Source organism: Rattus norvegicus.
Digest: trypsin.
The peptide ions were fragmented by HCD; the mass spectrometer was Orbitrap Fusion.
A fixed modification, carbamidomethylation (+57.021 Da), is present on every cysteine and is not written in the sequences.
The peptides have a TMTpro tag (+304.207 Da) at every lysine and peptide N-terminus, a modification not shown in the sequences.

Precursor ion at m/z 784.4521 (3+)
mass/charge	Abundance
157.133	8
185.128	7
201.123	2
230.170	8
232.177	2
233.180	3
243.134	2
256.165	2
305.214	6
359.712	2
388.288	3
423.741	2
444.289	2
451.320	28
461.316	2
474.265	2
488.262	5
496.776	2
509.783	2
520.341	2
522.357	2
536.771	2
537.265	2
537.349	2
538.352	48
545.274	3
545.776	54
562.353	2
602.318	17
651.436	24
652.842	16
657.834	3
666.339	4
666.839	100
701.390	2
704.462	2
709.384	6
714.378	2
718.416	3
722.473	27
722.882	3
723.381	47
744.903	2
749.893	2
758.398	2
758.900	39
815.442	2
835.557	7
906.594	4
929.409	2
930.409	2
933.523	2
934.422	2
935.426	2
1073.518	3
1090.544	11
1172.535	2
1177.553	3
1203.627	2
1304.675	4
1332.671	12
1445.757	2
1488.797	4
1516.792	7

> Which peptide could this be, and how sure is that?
RQEQEDLELAIALSK [very strong, 99%]

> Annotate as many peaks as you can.
451.32 = y(1); 538.35 = y(2); 651.44 = y(3); 722.47 = y(4); 835.56 = y(5); 906.59 = y(6); 461.32 = b(1); 718.42 = b(3); 359.71 = b(3)++; 423.74 = b(4)++; 488.26 = b(5)++; 1090.54 = b(6); 545.78 = b(6)++; 1203.63 = b(7); 602.32 = b(7)++; 1332.67 = b(8); 666.84 = b(8)++; 1445.76 = b(9); 723.38 = b(9)++; 1516.79 = b(10); 758.90 = b(10)++; 815.44 = b(11)++; 520.34 = y(2)-H2O; 704.46 = y(4)-H2O; 701.39 = b(3)-NH3; 1073.52 = b(6)-NH3; 536.77 = b(6)-H2O++; 537.27 = b(6)-NH3++; 657.83 = b(8)-H2O++; 714.38 = b(9)-H2O++; 749.89 = b(10)-H2O++; 1304.68 = a(8); 1488.80 = a(10); 157.13 = internal LA-CO; 185.13 = internal LA; 201.12 = internal LS; 243.13 = internal LE; 256.17 = internal AIA; 305.21 = intact tag

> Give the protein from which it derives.
Epidermal growth factor receptor substrate 15-like 1 (Eps15l1, A0A8I6A726), residues 906 to 920.